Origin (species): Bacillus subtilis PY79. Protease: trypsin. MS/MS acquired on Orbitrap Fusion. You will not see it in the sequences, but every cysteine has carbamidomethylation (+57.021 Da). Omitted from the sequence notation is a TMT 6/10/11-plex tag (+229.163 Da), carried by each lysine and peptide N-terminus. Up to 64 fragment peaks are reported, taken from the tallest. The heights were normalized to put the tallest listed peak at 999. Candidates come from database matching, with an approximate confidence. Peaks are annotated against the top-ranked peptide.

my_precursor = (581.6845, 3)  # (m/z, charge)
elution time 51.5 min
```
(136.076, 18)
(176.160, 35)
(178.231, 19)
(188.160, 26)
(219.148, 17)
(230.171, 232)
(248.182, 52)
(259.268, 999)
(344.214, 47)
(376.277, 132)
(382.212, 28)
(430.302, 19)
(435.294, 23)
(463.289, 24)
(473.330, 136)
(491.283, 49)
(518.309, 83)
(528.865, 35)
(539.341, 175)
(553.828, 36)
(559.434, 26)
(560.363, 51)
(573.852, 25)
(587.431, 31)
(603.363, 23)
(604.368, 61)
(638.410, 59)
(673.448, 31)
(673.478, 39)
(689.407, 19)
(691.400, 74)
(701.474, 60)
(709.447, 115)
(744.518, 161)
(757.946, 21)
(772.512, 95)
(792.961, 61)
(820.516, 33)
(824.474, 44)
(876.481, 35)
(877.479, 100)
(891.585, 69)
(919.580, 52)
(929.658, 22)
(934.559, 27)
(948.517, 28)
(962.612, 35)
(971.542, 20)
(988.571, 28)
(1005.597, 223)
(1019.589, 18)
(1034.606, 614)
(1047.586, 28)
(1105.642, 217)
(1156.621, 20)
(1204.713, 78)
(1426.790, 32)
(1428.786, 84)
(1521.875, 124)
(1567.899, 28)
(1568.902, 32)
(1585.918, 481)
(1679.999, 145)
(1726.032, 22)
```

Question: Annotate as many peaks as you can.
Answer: 136.08 = imm Y; 230.17 = cleaved tag; 376.28 = y1; 539.34 = y2; 559.43 = a1; 587.43 = b1; 638.41 = y3; 673.48 = a2; 701.47 = b2; 709.45 = y4; 744.52 = a3; 772.51 = b3; 824.47 = y5; 891.59 = a4; 919.58 = b4; 971.54 = y6; 1034.61 = b5; 1105.64 = b6; 1156.62 = y8; 1204.71 = b7

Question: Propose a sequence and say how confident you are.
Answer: KNAFDAVYK - secure

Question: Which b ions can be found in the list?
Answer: b1, b2, b3, b4, b5, b6 and b7.

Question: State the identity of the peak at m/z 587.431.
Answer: The ion at m/z 587.431 is b1, corresponding to the first residue (K), charge 1+.

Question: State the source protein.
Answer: Oligopeptidase PepF (pepF, O31605), residues 281 to 289.